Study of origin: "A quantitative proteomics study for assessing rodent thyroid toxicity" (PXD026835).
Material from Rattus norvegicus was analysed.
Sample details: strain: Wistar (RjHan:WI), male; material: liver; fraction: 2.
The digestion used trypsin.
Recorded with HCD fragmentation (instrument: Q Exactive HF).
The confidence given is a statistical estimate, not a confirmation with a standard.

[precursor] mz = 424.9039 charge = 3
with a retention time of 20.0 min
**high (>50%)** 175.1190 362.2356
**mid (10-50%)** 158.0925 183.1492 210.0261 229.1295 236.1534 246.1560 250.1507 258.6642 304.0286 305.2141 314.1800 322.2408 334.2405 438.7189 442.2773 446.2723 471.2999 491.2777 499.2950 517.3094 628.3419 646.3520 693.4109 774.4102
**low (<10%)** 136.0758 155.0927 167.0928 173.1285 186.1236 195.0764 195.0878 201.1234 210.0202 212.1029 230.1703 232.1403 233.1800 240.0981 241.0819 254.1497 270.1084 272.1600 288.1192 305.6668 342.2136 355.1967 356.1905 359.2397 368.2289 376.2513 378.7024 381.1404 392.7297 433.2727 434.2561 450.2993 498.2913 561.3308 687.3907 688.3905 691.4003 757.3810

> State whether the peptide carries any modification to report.
Yes, this peptide carries a TMTpro tag on the N-terminus.

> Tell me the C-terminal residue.
R, arginine.

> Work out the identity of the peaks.
175.1190: y1
246.1560: y2
359.2397: y3
446.2723: y4
517.3094: y5
646.3520: y6
774.4102: y7
362.2356: b1
499.2950: b2
250.1507: b2²⁺
314.1800: b3²⁺
378.7024: b4²⁺
158.0925: y1-NH3
229.1295: y2-NH3
342.2136: y3-NH3
628.3419: y6-H2O
757.3810: y7-NH3
305.6668: b3-NH3²⁺
334.2405: a1
471.2999: a2
173.1285: int. SL-CO
201.1234: int. SL
254.1497: int. ASL-H2O
270.1084: int. EAS-H2O
272.1600: int. ASL
288.1192: int. EAS
305.2141: cleaved tag

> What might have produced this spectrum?
(+304.21)-GHQEASLAR
Reliability: 0.99

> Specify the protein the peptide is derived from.
Emopamil binding protein-like (Predicted), isoform CRA_a (Ebpl, A6K6B7), residues 195 to 203.

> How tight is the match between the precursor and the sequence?
Compared with the calculated m/z (424.9042), the error amounts to -0.6 ppm.

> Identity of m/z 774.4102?
Ion y7 is the peak at m/z 774.4102: the last 7 residues (QEASLAR), charge 1+.